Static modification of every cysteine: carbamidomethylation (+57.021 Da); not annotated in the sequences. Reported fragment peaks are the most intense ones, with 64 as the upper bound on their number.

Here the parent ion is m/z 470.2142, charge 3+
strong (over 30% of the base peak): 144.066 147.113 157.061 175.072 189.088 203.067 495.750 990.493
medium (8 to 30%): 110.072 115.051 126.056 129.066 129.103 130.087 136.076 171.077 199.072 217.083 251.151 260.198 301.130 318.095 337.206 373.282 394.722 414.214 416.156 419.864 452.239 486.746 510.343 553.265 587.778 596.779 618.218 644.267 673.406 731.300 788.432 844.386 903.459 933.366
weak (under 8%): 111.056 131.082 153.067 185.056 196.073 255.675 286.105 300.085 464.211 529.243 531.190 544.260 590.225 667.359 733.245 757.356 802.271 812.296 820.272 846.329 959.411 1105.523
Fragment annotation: [(147.113, "y1"), (260.198, "y2"), (373.282, "y3"), (510.343, "y4"), (255.675, "y4(2+)"), (673.406, "y5"), (337.206, "y5(2+)"), (788.432, "y6"), (394.722, "y6(2+)"), (903.459, "y7"), (452.239, "y7(2+)"), (990.493, "y8"), (495.750, "y8(2+)"), (1105.523, "y9"), (553.265, "y9(2+)"), (596.779, "y10(2+)"), (217.083, "b2"), (129.103, "y1-H2O"), (130.087, "y1-NH3"), (486.746, "y8-H2O(2+)"), (544.260, "y9-H2O(2+)"), (587.778, "y10-H2O(2+)"), (199.072, "b2-H2O"), (286.105, "b3-H2O"), (189.088, "a2"), (464.211, "prec-H2O(3+)"), (175.072, "int(SD-CO)"), (185.056, "int(SD-H2O)"), (203.067, "int(SD)"), (251.151, "int(HL)"), (300.085, "int(DSD-H2O)"), (301.130, "int(YH)"), (318.095, "int(DSD)"), (414.214, "int(YHL)"), (416.156, "int(DYH)"), (529.243, "int(DYHL)"), (110.072, "immonium H"), (136.076, "immonium Y")]
ID: DTSDSDDYHLLK - firm
Chemical formula: C59H89N15O25
Share of listed intensity explained: 69%
Cleavages seen: 10 of 11
Stretches of unproven order: D1-T2

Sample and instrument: The sample under study is from Homo sapiens. Acquired with HCD fragmentation.